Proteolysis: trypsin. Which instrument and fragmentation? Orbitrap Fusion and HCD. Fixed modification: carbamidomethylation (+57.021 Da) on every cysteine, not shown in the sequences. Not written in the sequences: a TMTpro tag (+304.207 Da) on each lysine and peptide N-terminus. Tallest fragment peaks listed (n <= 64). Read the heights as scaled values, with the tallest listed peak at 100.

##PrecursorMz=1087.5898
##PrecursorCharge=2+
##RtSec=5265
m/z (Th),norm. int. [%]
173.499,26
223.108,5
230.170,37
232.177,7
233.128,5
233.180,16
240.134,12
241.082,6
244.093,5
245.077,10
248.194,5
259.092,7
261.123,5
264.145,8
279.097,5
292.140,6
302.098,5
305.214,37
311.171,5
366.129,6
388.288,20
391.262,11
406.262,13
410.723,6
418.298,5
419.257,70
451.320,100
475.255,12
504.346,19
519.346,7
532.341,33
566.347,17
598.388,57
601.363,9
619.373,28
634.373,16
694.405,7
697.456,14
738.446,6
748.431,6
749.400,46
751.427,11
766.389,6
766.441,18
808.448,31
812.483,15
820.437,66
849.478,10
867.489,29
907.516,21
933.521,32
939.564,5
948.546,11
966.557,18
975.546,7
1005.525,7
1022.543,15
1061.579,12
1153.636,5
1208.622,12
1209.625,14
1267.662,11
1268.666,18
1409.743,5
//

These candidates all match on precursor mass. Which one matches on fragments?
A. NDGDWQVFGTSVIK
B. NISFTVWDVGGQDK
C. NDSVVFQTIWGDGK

(B)
Matched b and y fragment ions: 2 for A, 15 for B and 2 for C.

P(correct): 0.99
Peak annotations:
451.320: y1+ +K
566.347: y2+ +D
694.405: y3+ +Q
751.427: y4+ +G
808.448: y5+ +G
907.516: y6+ +V
1022.543: y7+ +D
1208.622: y8+ +W
419.257: b1+ +N
532.341: b2+ +I
619.373: b3+ +S
766.441: b4+ +F
867.489: b5+ +T
966.557: b6+ +V
1267.662: b8+ +WD
1005.525: y7-NH3+
601.363: b3-H2O+
748.431: b4-H2O+
849.478: b5-H2O+
948.546: b6-H2O+
391.262: a1+
504.346: a2+
738.446: a4+
244.093: int QD
305.214: whole tag
1209.625: y8+ M+1